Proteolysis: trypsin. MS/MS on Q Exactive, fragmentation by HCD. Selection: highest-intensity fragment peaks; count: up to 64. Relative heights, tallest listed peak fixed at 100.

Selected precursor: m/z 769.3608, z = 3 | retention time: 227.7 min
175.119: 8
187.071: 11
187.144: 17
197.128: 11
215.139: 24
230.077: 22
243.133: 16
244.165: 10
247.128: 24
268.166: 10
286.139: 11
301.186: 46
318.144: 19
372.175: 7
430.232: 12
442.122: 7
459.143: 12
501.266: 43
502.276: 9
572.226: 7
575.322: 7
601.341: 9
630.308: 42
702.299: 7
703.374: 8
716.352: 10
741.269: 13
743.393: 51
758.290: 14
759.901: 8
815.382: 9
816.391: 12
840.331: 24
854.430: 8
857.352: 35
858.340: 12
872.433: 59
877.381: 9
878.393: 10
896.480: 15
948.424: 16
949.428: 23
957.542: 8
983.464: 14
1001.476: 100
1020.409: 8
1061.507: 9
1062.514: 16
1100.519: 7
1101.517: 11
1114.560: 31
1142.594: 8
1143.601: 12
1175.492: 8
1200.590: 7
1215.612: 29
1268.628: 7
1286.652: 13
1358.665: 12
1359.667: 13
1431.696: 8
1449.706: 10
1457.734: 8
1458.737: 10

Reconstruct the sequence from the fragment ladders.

With m/z 769.3608 and charge 3+, the precursor has a neutral mass of 2305.061 Da.

The y ladder begins at 19.018 (water plus a proton) and is read from the C-terminus:
y2 244.165: +225.147 = a gap (could be K + P, in either order)
y3 301.186: +57.021 = G
y4 430.232: +129.046 = E
y5 501.266: +71.034 = A
y6 630.308: +129.042 = E
y7 743.393: +113.085 = L/I
y8 872.433: +129.040 = E
y9 1001.476: +129.043 = E
y10 1114.560: +113.084 = L/I
y11 1215.612: +101.052 = T
y12 1286.652: +71.040 = A
y13 1449.706: +163.054 = Y
Last y ion to whole peptide (MH+): 856.36 = a stretch of undetermined residues

b-ion ladder, read starting at the N-terminus, from a single proton (1.007):
b2 230.077: +229.070 = a gap (could be D + N, in either order)
b4 459.143: +229.066 = a gap (could be D + N, in either order)
b5 572.226: +113.083 = L/I
b? 758.290: +186.064 = a gap (could be W, or A + D, or E + G, in either order)
b? 857.352: +99.062 = V

What the steps support is [229.070 Da][229.066 Da]L[186.064 Da]VYATLEELEAEG[225.147 Da]; they leave the rest open. L stands for leucine or isoleucine, which have the same mass.

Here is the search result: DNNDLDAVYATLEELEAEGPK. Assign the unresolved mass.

Gap 229.070 -> DN (229.070)
Gap 229.066 -> ND (229.070)
Gap 186.064 -> DA (186.064)
Gap 225.147 -> PK (225.148)
Its calculated mass is 2305.060 Da, and the precursor gives 2305.061.

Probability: 99%
Peak labels: {"y2": 244.17, "y3": 301.19, "y4": 430.23, "y5": 501.27, "y6": 630.31, "y7": 743.39, "y8": 872.43, "y9": 1001.48, "y10": 1114.56, "y11": 1215.61, "y12": 1286.65, "y13": 1449.71, "b2": 230.08, "b4": 459.14, "b5": 572.23, "b7": 758.29, "b8": 857.35, "y8-H2O": 854.43, "y9-H2O": 983.46, "y12-H2O": 1268.63, "y13-H2O": 1431.70, "y13-H2O²⁺": 716.35, "b4-NH3": 442.12, "b7-NH3": 741.27, "b8-NH3": 840.33, "b11-NH3": 1175.49, "int. DA": 187.07, "int. TL-CO": 187.14, "int. TL-H2O": 197.13, "int. TL": 215.14, "int. LE": 243.13, "int. DAV": 286.14, "int. LEE": 372.18}